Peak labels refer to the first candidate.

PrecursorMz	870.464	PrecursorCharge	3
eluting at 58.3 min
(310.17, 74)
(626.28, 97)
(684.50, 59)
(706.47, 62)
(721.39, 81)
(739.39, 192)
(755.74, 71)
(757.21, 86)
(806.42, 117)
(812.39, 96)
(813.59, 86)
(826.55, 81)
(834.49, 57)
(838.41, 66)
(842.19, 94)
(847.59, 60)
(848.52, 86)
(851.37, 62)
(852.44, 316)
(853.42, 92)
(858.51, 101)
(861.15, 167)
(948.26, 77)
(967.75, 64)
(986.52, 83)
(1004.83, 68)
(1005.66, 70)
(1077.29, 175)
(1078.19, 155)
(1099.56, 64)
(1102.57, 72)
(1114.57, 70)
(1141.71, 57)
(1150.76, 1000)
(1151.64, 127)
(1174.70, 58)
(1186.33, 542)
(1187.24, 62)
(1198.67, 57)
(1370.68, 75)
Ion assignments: y21++ 1150.76 | y22++ 1186.33 | b16++ 812.39 | y8 986.52 | y12 1370.68 | b3 310.17 | y20++ 1102.57 | b15++ 755.74 | y9 1099.56 | y17++ 967.75 | y15-H2O++ 851.37 | b14++ 706.47 | b22++ 1174.70 | y21-H2O++ 1141.71 | y10 1198.67
Assignment: THAPPGDTLVHLGDVLSTLYFISR
P(correct): 90%
Formula: C119H185N31O35 | Theoretical neutral mass: 2608.3649 Da | Share of listed intensity explained: 48% | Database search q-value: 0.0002 | Specificity: one end was not made by the enzyme

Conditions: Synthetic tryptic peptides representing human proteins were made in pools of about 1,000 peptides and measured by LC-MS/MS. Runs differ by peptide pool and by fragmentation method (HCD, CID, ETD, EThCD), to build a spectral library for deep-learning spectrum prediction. The sample: run type: standard; material: synthetic tryptic peptide pool. Instrument = Orbitrap Fusion ETD; fragmentation = CID. MS2 resolution: low (0.5 m/z tolerance). Source: synthetic peptides.